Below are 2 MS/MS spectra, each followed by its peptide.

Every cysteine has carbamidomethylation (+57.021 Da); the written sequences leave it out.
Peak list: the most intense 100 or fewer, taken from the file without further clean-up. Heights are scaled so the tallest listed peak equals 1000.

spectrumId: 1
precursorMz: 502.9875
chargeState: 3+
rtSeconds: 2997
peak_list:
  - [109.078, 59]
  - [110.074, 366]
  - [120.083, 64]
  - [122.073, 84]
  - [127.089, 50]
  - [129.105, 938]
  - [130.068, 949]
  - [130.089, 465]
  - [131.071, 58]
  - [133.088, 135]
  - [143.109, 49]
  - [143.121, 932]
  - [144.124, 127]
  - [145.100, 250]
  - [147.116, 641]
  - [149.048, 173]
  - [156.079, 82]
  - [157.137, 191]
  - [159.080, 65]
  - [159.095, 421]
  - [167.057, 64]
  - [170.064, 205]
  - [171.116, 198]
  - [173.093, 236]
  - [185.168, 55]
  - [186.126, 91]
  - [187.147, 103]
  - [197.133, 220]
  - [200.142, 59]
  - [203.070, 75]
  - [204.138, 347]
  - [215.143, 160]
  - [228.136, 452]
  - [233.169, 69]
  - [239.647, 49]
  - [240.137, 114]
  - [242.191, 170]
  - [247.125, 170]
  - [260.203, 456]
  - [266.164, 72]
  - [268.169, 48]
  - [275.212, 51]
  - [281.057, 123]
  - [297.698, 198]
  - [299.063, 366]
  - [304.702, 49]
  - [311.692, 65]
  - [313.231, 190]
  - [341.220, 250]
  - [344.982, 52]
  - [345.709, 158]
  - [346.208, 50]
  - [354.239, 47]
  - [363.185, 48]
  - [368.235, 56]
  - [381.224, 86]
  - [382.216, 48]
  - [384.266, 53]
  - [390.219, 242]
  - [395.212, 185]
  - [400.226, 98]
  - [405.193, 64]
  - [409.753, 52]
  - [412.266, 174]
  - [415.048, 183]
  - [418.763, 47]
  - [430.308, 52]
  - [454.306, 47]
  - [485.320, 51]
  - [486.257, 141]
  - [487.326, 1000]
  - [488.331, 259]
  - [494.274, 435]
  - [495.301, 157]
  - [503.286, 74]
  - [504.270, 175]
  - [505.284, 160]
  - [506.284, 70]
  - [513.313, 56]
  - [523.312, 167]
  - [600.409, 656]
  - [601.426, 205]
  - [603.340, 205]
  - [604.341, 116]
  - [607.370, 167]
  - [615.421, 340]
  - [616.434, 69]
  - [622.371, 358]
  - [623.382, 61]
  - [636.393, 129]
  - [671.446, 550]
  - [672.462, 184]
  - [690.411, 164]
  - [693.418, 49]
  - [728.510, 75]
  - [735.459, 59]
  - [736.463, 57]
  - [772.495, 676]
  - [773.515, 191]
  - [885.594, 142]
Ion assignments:
| m/z | ion |
|---|---|
| 147.116 | y1 |
| 260.203 | y2 |
| 187.147 | y3(2+) |
| 430.308 | y4 |
| 487.326 | y5 |
| 600.409 | y6 |
| 671.446 | y7 |
| 772.495 | y8 |
| 885.594 | y9 |
| 266.164 | b2 |
| 523.312 | b5 |
| 622.371 | b6 |
| 311.692 | b6(2+) |
| 735.459 | b7 |
| 368.235 | b7(2+) |
| 418.763 | b8(2+) |
| 129.105 | y1-H2O |
| 130.089 | y1-NH3 |
| 242.191 | y2-H2O |
| 505.284 | b5-H2O |
| 409.753 | b8-H2O(2+) |
| 228.136 | int(LGG) |
| 341.220 | int(LGGI) |
| 110.074 | Imm-H |
| 488.331 | y5 iso1 |
| 506.284 | b5-H2O iso1 |
Best candidate: KHGTVVLTALGGILK (99%)

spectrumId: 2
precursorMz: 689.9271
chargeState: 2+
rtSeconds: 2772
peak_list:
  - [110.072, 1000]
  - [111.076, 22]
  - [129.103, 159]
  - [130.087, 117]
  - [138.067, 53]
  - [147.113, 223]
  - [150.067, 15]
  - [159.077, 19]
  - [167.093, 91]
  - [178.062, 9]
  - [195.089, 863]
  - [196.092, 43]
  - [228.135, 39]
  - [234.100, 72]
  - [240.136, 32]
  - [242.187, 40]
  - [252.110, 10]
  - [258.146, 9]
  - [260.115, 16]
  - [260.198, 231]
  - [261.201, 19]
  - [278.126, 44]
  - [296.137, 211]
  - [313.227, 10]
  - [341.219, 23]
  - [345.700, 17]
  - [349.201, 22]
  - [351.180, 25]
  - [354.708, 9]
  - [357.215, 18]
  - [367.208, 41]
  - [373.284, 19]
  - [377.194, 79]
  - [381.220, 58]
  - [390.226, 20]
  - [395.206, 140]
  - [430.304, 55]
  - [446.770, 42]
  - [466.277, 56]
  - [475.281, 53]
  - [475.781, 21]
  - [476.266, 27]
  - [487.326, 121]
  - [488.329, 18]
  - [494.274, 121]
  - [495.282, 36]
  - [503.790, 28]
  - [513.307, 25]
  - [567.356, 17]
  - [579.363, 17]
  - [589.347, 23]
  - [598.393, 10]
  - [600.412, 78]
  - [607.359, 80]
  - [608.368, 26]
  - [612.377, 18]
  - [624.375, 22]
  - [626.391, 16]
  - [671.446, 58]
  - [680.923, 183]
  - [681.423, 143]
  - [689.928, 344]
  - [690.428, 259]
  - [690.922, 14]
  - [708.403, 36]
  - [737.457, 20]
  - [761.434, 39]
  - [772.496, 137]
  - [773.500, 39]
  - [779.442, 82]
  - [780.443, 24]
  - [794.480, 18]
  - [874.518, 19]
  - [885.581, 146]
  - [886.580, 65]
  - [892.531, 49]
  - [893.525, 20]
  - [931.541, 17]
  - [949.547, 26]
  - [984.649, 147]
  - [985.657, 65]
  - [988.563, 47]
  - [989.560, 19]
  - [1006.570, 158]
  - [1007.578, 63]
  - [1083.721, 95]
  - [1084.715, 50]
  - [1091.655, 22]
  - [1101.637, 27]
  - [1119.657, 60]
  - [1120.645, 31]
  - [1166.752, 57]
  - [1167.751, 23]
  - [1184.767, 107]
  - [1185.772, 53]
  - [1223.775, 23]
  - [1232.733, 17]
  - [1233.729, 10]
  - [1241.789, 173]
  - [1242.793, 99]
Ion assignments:
| m/z | ion |
|---|---|
| 147.113 | y1 |
| 260.198 | y2 |
| 373.284 | y3 |
| 430.304 | y4 |
| 487.326 | y5 |
| 600.412 | y6 |
| 671.446 | y7 |
| 772.496 | y8 |
| 885.581 | y9 |
| 984.649 | y10 |
| 1083.721 | y11 |
| 1184.767 | y12 |
| 1241.789 | y13 |
| 195.089 | b2 |
| 296.137 | b3 |
| 395.206 | b4 |
| 494.274 | b5 |
| 607.359 | b6 |
| 708.403 | b7 |
| 354.708 | b7(2+) |
| 779.442 | b8 |
| 390.226 | b8(2+) |
| 892.531 | b9 |
| 446.770 | b9(2+) |
| 949.547 | b10 |
| 475.281 | b10(2+) |
| 1006.570 | b11 |
| 503.790 | b11(2+) |
| 1119.657 | b12 |
| 1232.733 | b13 |
| 129.103 | y1-H2O |
| 130.087 | y1-NH3 |
| 242.187 | y2-H2O |
| 1166.752 | y12-H2O |
| 1223.775 | y13-H2O |
| 278.126 | b3-H2O |
| 377.194 | b4-H2O |
| 476.266 | b5-H2O |
| 589.347 | b6-H2O |
| 345.700 | b7-H2O(2+) |
| 761.434 | b8-H2O |
| 381.220 | b8-H2O(2+) |
| 874.518 | b9-H2O |
| 931.541 | b10-H2O |
| 466.277 | b10-H2O(2+) |
| 988.563 | b11-H2O |
| 1101.637 | b12-H2O |
| 167.093 | a2 |
| 367.208 | a4 |
| 579.363 | a6 |
| 1091.655 | a12 |
| 680.923 | parent-H2O(2+) |
| 689.928 | parent(2+) |
| 159.077 | int(GT) |
| 228.135 | int(LGG) |
| 240.136 | int(GTV-H2O) |
| 258.146 | int(GTV) |
| 341.219 | int(LGGI) |
| 357.215 | int(GTVV) |
| 110.072 | Imm-H |
| 111.076 | Imm-H iso1 |
| 196.092 | b2 iso1 |
| 261.201 | y2 iso1 |
| 475.781 | b10(2+) iso1 |
| 488.329 | y5 iso1 |
| 495.282 | b5 iso1 |
| 608.368 | b6 iso1 |
| 681.423 | parent-H2O(2+) iso1 |
| 690.428 | parent(2+) iso1 |
| 773.500 | y8 iso1 |
| 780.443 | b8 iso1 |
| 886.580 | y9 iso1 |
| 985.657 | y10 iso1 |
| 989.560 | b11-H2O iso1 |
| 1007.578 | b11 iso1 |
| 1084.715 | y11 iso1 |
| 1167.751 | y12-H2O iso1 |
| 1185.772 | y12 iso1 |
| 1233.729 | b13 iso1 |
| 1242.793 | y13 iso1 |
Best candidate: HGTVVLTALGGILK (99%)

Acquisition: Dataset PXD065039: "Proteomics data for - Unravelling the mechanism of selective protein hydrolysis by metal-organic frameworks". Origin (species): Bos taurus. The study asks how the zirconium metal-organic framework UiO-66 selectively hydrolyses whole proteins. Purified proteins (bovine cytochrome c and hemoglobin, horse myoglobin) were incubated with UiO-66 and the resulting peptides were analysed by LC-MS/MS and compared with molecular docking to find the cleavage sites. Enzyme: trypsin. Source instrument: Q Exactive HF.